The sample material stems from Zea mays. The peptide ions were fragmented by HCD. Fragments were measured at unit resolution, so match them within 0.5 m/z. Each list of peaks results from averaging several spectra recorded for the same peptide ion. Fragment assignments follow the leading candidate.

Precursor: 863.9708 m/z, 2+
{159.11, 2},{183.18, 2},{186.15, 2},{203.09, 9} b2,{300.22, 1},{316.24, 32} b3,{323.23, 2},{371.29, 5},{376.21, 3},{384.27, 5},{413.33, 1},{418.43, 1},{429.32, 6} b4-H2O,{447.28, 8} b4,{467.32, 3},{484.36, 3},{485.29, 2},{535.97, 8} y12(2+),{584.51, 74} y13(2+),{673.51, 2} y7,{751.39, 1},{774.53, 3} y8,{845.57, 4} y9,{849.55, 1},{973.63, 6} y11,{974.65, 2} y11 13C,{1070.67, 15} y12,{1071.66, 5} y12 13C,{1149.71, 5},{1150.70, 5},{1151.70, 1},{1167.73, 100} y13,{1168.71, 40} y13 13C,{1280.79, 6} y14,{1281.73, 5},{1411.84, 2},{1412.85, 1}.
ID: AMLMLPPGAATIAAVGSR 0.99
Modifications: none
Molecular formula: C75H131N21O21S2
Calculated monoisotopic mass: 1725.9270 Da
Intensity explained: 86%
Bonds covered: 9 of 17